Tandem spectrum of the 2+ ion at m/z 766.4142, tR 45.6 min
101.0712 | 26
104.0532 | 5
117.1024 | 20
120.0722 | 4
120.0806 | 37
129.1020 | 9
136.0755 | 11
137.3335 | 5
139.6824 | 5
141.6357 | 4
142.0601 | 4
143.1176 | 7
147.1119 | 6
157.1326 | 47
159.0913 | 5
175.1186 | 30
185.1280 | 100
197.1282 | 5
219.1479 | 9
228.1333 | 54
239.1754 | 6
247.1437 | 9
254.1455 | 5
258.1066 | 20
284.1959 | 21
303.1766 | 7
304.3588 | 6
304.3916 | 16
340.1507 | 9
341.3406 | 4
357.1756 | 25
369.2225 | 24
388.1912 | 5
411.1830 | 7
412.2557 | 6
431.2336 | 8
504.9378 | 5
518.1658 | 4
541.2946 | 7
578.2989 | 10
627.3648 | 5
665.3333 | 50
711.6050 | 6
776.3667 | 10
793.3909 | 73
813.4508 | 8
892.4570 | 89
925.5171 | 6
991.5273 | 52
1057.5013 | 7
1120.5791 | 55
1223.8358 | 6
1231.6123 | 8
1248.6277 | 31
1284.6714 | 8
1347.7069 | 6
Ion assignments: 101.0712 -> imm Q, 120.0806 -> imm F, 157.1326 -> a2, 175.1186 -> y1, 185.1280 -> b2, 228.1333 -> int VQ, 258.1066 -> int QE, 284.1959 -> b3, 303.1766 -> y2, 357.1756 -> int VQE, 388.1912 -> y6-H2O^2, 412.2557 -> b4, 431.2336 -> y3, 541.2946 -> b5, 578.2989 -> y4, 665.3333 -> y5, 776.3667 -> y6-NH3, 793.3909 -> y6, 892.4570 -> y7, 991.5273 -> y8, 1120.5791 -> y9, 1231.6123 -> y10-NH3, 1248.6277 -> y10, 1347.7069 -> y11
Proposed peptide: ALVQEVVQSFQQR
Estimated confidence: secure
Modified residues: none
Molecular formula: C67H110N20O21
Theoretical neutral mass: 1530.8154 Da
Matched intensity: 76%
Backbone bonds with an ion: 11 of 12
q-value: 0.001
Stretches of unproven order: A1-L2

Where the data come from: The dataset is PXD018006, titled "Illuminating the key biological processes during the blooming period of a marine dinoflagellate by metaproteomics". The specimen is from Prorocentrum donghaiense. The proteins were cleaved with trypsin. These are HCD spectra acquired on Q Exactive HF.